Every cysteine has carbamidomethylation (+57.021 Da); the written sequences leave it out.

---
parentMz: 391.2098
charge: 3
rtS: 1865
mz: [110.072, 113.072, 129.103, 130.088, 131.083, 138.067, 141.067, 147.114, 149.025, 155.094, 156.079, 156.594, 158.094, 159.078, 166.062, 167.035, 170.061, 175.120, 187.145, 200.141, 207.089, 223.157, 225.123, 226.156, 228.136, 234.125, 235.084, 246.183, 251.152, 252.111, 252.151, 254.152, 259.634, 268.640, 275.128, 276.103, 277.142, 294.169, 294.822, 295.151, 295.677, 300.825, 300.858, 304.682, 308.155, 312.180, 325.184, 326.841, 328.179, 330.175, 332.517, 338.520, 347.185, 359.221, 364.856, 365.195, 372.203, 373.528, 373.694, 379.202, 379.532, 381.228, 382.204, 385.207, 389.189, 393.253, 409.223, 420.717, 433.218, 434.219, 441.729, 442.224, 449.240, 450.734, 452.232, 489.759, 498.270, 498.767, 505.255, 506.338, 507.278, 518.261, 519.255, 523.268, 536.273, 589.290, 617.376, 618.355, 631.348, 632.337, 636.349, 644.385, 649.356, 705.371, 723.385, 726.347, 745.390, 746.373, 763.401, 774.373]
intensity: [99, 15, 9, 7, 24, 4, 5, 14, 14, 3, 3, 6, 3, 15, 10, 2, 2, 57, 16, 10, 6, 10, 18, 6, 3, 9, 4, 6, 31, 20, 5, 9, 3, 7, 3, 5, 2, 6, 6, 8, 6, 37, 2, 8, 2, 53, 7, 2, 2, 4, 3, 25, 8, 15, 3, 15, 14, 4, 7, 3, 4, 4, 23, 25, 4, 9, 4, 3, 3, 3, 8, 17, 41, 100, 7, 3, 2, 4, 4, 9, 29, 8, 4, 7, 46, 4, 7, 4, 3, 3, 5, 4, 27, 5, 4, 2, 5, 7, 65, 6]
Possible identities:
1. GTLHNLSHHR [high, 99%]
Modifications: none; Chemical formula: C49H78N20O14; Monoisotopic mass: 1170.6006 Da; From protein: Catenin beta-1 (CTNNB1, P35222); Position in protein: 216-225; Species: Homo sapiens; Precursor neutral mass: 1170.608 Da
Assigned peaks: 175.120 = y1 +R, 312.180 = y2 +H, 156.594 = y2^2, 449.240 = y3 +H, 225.123 = y3^2, 536.273 = y4 +S, 268.640 = y4^2, 649.356 = y5 +L, 325.184 = y5^2, 763.401 = y6 +N, 382.204 = y6^2, 450.734 = y7^2 +H, 300.825 = y7^3, 507.278 = y8^2 +L, 338.520 = y8^3, 372.203 = y9^3 +T, 159.078 = b2 +GT, 409.223 = b4 +LH, 523.268 = b5 +N, 636.349 = b6 +L, 723.385 = b7 +S, 158.094 = y1-NH3, 294.169 = y2-H2O, 295.151 = y2-NH3, 518.261 = y4-H2O, 259.634 = y4-H2O^2, 631.348 = y5-H2O, 632.337 = y5-NH3, 745.390 = y6-H2O, 746.373 = y6-NH3, 373.694 = y6-NH3^2, 441.729 = y7-H2O^2, 442.224 = y7-NH3^2, 498.270 = y8-H2O^2, 498.767 = y8-NH3^2, 141.067 = b2-H2O, 254.152 = b3-H2O, 505.255 = b5-H2O, 705.371 = b7-H2O, 131.083 = a2, 381.228 = a4, 385.207 = precursor-H2O^3, 200.141 = int NL-CO, 223.157 = int LH-CO, 228.136 = int NL, 251.152 = int LH, 252.111 = int HN, 275.128 = int HH, 365.195 = int LHN, 452.232 = int HNLS, 110.072 = imm H

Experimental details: The analysed material came from Homo sapiens. MS/MS fragmentation: HCD.